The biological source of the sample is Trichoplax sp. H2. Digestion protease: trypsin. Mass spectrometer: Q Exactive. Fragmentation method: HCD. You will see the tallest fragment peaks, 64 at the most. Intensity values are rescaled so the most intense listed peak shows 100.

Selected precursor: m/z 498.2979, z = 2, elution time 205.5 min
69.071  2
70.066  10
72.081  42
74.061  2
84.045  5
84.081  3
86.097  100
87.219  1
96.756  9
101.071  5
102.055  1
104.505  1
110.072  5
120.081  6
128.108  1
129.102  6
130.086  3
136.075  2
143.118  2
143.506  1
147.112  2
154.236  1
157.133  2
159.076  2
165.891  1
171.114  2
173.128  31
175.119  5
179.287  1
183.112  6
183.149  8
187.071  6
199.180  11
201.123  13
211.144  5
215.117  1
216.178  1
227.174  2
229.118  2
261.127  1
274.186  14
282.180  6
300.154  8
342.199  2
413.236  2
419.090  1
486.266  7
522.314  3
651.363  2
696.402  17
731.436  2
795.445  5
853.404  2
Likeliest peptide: ISVPLPDVR (prob. 98%)
Matched intensity: 69%; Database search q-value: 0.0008; From protein: AAA+ ATPase domain-containing protein (TRIADDRAFT_31113, B3S8H3)
Fragment ions:
175.119	y1
274.186	y2
486.266	y4
696.402	y6
201.123	b2
183.112	b2-H2O
282.180	b3-H2O
173.128	a2
183.149	int PL-CO
211.144	int PL
70.066	imm. P
72.081	imm. V
86.097	imm. L/I